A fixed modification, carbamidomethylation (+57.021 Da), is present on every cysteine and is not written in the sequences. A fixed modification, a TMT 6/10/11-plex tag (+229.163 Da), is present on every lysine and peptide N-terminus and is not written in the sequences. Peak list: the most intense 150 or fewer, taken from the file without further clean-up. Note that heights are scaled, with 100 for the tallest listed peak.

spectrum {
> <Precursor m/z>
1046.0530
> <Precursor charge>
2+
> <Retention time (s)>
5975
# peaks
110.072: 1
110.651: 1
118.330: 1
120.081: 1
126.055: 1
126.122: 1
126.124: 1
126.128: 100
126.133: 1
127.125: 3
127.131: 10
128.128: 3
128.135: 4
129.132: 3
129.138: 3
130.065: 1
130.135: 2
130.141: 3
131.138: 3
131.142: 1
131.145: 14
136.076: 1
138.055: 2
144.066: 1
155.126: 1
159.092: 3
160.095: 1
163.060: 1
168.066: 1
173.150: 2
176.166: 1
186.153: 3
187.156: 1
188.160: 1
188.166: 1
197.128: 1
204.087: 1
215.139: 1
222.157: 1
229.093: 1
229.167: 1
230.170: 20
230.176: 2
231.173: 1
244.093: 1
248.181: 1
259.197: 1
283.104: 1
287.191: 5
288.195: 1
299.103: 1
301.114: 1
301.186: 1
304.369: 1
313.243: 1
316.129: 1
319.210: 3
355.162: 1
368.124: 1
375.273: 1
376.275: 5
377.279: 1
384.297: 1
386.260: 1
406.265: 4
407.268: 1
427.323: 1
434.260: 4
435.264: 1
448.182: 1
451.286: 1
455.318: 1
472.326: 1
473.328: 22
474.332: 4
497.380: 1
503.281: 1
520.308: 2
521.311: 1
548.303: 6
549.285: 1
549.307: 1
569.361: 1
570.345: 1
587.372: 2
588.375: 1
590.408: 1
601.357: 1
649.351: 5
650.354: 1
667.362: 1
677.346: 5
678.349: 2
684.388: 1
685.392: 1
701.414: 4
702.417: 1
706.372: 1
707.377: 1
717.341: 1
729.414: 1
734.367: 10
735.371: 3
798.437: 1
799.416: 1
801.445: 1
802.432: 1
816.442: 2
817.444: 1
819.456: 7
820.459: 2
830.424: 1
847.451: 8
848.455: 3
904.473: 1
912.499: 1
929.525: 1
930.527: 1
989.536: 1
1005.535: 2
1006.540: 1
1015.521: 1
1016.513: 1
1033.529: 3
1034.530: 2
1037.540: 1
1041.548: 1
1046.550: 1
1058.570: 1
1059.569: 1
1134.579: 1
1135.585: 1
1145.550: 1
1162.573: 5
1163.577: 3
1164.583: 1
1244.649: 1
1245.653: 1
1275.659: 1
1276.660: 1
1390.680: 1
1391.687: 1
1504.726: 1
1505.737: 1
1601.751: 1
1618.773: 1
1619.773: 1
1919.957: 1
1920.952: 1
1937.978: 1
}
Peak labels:
  120.08 immonium F
  126.12 reporter
  126.12 reporter
  126.13 reporter
  126.13 reporter
  127.13 reporter
  127.13 reporter
  128.13 reporter
  128.14 reporter
  129.13 reporter
  129.14 reporter
  130.14 reporter
  130.14 reporter
  131.14 reporter
  131.14 reporter
  131.15 reporter
  159.09 immonium W
  160.10 immonium W M+1
  229.09 internal NN
  230.17 whole tag
  231.17 whole tag M+1
  244.09 internal NE
  259.20 a1
  283.10 internal NEG-H2O
  287.19 b1
  288.20 b1 M+1
  301.11 internal NEG
  316.13 internal WE
  376.28 y1
  377.28 y1 M+1
  406.27 a2
  407.27 a2 M+1
  434.26 b2
  435.26 b2 M+1
  448.18 internal FNEG
  455.32 y2-H2O
  473.33 y2
  474.33 y2 M+1
  520.31 a3
  521.31 a3 M+1
  548.30 b3
  549.31 b3 M+1
  569.36 y3-H2O
  570.35 y3-NH3
  587.37 y3
  588.38 y3 M+1
  649.35 a4
  650.35 a4 M+1
  677.35 b4
  678.35 b4 M+1
  684.39 y4-NH3
  685.39 y4-NH3 M+1
  701.41 y4
  702.42 y4 M+1
  706.37 a5
  707.38 a5 M+1
  717.34 b5-NH3
  734.37 b5
  735.37 b5 M+1
  798.44 y5-H2O
  799.42 y5-NH3
  816.44 y5
  817.44 y5 M+1
  819.46 a6
  820.46 a6 M+1
  830.42 b6-NH3
  847.45 b6
  848.46 b6 M+1
  912.50 y6-NH3
  929.53 y6
  930.53 y6 M+1
  1005.54 a7
  1006.54 a7 M+1
  1015.52 b7-H2O
  1016.51 b7-NH3
  1033.53 b7
  1034.53 b7 M+1
  1037.54 precursor-NH3^2
  1041.55 y7-NH3
  1058.57 y7
  1059.57 y7 M+1
  1134.58 a8
  1135.59 a8 M+1
  1145.55 b8-NH3
  1162.57 b8
  1163.58 b8 M+1
  1164.58 b8 M+2
  1244.65 y8
  1245.65 y8 M+1
  1275.66 b9
  1276.66 b9 M+1
  1390.68 b10
  1391.69 b10 M+1
  1504.73 b11
  1505.74 b11 M+1
  1601.75 b12-NH3
  1618.77 b12
  1619.77 b12 M+1
Matches: {"GFNEGLWEIDNNPK": "very high, 99%"}
Mods: only the fixed ones | Formula: C89[13C]8H145N21[15N]2O28 | Monoisotopic mass: 2090.0838 Da | Mass error: +3.6 ppm | Intensity explained: 90% | Bond coverage: 13 of 13 | Precursor neutral mass: 2090.091 Da

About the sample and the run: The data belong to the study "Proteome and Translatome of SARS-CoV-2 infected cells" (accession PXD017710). The sample was taken from Homo sapiens. The sample: run type: fraction series; material: cells; fraction: 4. Protease for the digest: trypsin. Spectra from Q Exactive HF, fragmentation method HCD.